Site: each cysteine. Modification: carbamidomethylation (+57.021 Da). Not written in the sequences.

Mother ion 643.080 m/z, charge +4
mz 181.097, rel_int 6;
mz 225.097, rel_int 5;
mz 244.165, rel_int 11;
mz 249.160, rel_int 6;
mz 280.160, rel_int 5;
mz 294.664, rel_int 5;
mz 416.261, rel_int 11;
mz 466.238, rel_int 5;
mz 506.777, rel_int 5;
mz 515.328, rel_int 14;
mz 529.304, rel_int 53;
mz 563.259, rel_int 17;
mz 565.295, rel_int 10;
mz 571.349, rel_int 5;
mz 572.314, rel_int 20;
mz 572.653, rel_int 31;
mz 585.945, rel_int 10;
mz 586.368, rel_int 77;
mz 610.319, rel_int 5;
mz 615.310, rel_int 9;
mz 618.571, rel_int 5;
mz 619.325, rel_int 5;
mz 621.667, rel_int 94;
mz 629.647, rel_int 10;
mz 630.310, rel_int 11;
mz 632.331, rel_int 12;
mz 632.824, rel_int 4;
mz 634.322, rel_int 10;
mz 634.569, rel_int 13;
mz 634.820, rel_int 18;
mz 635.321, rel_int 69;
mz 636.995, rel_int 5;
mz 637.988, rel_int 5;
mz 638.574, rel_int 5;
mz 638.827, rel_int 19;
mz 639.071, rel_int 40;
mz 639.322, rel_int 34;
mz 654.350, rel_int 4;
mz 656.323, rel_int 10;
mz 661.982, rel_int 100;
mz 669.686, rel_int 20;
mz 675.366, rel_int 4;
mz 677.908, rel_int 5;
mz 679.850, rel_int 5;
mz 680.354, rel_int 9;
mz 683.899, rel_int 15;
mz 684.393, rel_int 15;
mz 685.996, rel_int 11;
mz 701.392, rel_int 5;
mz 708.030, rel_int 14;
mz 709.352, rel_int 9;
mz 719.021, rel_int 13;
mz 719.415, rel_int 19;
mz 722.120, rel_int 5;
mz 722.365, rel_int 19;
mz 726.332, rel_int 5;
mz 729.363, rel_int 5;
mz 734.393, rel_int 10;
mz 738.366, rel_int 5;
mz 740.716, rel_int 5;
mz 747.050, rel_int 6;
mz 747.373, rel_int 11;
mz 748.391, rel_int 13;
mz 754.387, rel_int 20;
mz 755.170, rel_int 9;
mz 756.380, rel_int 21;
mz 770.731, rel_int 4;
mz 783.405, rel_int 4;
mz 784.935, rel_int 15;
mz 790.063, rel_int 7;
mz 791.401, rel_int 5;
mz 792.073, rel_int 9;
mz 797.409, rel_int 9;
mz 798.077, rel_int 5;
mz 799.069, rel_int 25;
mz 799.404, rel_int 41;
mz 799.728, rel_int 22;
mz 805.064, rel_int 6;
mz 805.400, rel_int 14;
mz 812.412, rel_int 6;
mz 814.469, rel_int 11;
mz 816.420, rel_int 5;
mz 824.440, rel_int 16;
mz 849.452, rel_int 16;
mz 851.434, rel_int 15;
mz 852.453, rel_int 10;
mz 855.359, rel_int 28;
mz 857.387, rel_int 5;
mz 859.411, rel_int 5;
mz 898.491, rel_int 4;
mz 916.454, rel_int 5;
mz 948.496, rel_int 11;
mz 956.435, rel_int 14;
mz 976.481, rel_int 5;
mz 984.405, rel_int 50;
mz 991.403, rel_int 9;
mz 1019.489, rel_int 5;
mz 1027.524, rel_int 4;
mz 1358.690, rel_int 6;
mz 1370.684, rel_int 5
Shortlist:
1. YQRDYEEMASRLGRLDAVLQR (confidence 99%)
Modifications: none
Chemical formula: C109H177N35O35S
Calculated mass: 2568.2867 Da
Matched intensity: 44%
Backbone bonds with an ion: 11 of 20
Protein match: Protein PML (PML, P29590)
Residues: 305-325
Observed mass: 2568.291 Da
Residues the ladder does not order: Y1-R3, Y5-E6, M8-R14
Fragment assignments: {"661.982": "b16+++", "586.368": "y5", "529.304": "y14+++", "984.405": "b7", "799.404": "b20+++ isotope", "572.653": "y15+++ isotope", "855.359": "b6", "799.069": "b20+++", "756.380": "b19+++", "669.686": "y17+++", "572.314": "y15+++", "719.415": "y13-NH3++", "638.827": "parent-NH3++++", "563.259": "b4", "849.452": "y15-NH3++", "683.899": "y12-NH3++", "784.935": "y14-NH3++", "708.030": "y18+++", "515.328": "y4", "814.469": "y7", "416.261": "y3", "585.945": "b14+++", "638.574": "parent-H2O++++", "1019.489": "b17-NH3++", "701.392": "y6"}

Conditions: Sampled organism(s): Homo sapiens. The sample: strain: U2OS; treatment: hydroxyurea; time: 24 h; extract: His10-SUMO-2 conjugate purification (denaturing). The sample was digested using trypsin. Fragmentation by HCD.